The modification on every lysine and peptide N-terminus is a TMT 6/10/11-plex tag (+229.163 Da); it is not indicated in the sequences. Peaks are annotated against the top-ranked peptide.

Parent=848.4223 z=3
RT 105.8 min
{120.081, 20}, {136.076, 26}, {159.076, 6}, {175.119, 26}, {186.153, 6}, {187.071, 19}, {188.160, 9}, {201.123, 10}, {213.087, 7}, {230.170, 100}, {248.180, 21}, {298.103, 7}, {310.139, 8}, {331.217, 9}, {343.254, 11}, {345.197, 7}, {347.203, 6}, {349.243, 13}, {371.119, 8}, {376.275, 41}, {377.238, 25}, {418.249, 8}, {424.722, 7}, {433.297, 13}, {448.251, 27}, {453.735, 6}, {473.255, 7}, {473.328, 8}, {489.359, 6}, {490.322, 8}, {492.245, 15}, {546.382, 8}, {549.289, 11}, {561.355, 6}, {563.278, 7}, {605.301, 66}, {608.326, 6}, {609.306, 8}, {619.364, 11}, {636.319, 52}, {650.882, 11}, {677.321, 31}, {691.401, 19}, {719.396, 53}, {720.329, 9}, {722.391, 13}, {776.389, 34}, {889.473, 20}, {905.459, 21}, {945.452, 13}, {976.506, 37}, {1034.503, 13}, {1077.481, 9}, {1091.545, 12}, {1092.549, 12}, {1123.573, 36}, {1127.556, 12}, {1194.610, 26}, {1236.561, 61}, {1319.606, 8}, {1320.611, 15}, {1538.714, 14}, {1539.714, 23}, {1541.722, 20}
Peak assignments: cleaved tag = 230.170, b10 = 1236.561, b5 = 719.396, y9 = 976.506, y10 = 1123.573, y7 = 776.389, y6 = 677.321, y4 = 448.251, y1 = 175.119, y11 = 1194.610, b7 = 905.459, immonium F = 120.081, y8 = 889.473, a5 = 691.401, b8 = 1034.503, b3 = 549.289, b1 = 331.217, b2 = 418.249, y5 = 563.278, y3 = 347.203
Peptide candidates:
1. TSMGIEGESDIAFSLVNDTTAR, 0.99
Modifications: only the fixed ones; Calculated mass: 2542.2424 Da; Precursor error: +1.1 ppm; Bond coverage: 17 of 21; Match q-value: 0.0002; Organism: Drosophila melanogaster; Residues whose order the peaks leave open: G4-I5, E6-G7, S9-D10, T20-A21

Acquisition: The material is from Drosophila melanogaster. Thoraces (50 per sample) homogenised in 8 M urea, LysC/trypsin digestion, TMT 10-plex labelling, pooled, basic pH reverse-phase fractionation, acidic pH C18 nanoLC-MS/MS on Orbitrap Fusion, data-dependent HCD. Conditions of this sample: run type: fraction series; strain: w1118; material: thorax (skeletal muscle), male; mixed conditions: age 1 week and 8 weeks; fraction: 12. The protease used was trypsin. Fragmentation by HCD; spectra measured on Orbitrap Fusion.